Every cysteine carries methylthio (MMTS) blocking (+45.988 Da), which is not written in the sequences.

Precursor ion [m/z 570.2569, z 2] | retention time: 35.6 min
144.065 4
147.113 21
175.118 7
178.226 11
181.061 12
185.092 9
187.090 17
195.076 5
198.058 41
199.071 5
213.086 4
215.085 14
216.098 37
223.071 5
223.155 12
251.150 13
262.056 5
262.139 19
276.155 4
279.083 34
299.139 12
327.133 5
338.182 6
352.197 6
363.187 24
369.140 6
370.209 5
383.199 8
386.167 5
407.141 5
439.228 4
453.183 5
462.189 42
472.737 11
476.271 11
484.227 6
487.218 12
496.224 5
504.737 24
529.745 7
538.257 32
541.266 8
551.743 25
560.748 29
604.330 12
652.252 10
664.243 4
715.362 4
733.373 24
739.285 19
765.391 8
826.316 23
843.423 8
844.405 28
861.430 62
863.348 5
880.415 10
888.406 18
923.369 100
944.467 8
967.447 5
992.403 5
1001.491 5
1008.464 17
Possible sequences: {"MM(ox)QEQITDK": "98%"}
Modified residues: oxidation on M2; Elemental formula: C45H78N12O18S2; Theoretical neutral mass: 1138.4998 Da; Error: -0.5 ppm; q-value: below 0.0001; Precursor neutral mass: 1138.499 Da
Matched peaks: y1 (147.11), b2-CH4SO (215.09), y2 (262.14), b2 (279.08), y3 (363.19), int QEQ (386.17), b3 (407.14), y8-CH4SO^2 (472.74), y4 (476.27), y8-NH3^2 (496.22), y8^2 (504.74), parent-CH4SO^2 (538.26), y5 (604.33), b5 (664.24), y6-H2O (715.36), y6 (733.37), y7-H2O (843.42), y7-NH3 (844.41), y7 (861.43), y8-CH4SO (944.47), y8 (1008.46)
Likely also present: SQPSSGSSPCR (2+), giving y1 (175.12), b2 (216.10), b5 (487.22), y6 (652.25), y7 (739.29), y8 (826.32), y9 (923.37)

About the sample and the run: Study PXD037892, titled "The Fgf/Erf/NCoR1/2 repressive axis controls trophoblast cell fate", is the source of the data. Sample origin: Mus musculus. Sample details: strain: TSGFP trophoblast stem cell line; material: trophoblast stem cells; genotype: Tbl1x-3xFlag overexpression; treatment: PD0325901; dose: 3 µM; extract: anti-FLAG co-immunoprecipitation of nuclear extract, on-bead digest; method: Orbitrap Fusion Lumos. enzyme=trypsin. Tandem mass spectra were obtained by HCD.